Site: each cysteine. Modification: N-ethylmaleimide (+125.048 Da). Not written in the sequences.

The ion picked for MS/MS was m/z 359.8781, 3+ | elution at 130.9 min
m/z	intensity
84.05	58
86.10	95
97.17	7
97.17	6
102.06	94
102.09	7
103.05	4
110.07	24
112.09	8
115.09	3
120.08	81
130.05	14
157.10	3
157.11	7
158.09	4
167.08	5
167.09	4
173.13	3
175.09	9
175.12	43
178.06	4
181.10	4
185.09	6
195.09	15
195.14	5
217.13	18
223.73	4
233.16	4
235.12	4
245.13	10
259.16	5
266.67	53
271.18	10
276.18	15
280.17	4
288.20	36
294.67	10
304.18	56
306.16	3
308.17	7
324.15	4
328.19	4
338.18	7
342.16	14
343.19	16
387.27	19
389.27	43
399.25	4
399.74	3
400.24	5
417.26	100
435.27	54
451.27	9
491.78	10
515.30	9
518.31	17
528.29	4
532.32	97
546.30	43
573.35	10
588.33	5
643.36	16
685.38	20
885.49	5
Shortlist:
1. RFLEPFLR (confidence 0.99)
Modifications: none
Mass error: -0.6 ppm
Intensity explained: 78%
Bond coverage: 6 of 7
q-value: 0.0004
Measured neutral mass: 1076.612 Da
Stretches of unproven order: R1-F2
Matched peaks:
E-H2O immonium: 84.05
L/I immonium: 86.10
E immonium: 102.06
R-NH3 immonium: 112.09
F immonium: 120.08
y1-H2O+: 157.11
y1-NH3+: 158.09
y1+: 175.12
internal PF-CO: 217.13
internal PF: 245.13
y4++: 266.67
y2-NH3+: 271.18
a2+: 276.18
y2+: 288.20
b2+: 304.18
a3+: 389.27
b3-H2O+: 399.25
b3-NH3+: 400.24
b3+: 417.26
y3+: 435.27
y4-NH3+: 515.30
a4+: 518.31
b4-H2O+: 528.29
y4+: 532.32
b4+: 546.30
b5+: 643.36
b7-H2O+: 885.49
Likely co-fragmented peptide: FGHLPSLPHIYR, 4+, precursor 359.95. Ions: y2+ 338.18, b3+ 342.16, y3+ 451.27, y4+ 588.33, y5+ 685.38

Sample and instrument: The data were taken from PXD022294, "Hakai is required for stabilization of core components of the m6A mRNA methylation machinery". Taxonomy: Drosophila melanogaster. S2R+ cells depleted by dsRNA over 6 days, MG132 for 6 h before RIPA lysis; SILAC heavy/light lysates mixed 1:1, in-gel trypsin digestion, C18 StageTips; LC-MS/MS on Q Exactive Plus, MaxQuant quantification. The sample: strain: S2R+; material: cells; genotype: control knockdown (lacZ dsRNA). The protease here was trypsin. Acquired on Q Exactive Plus with HCD.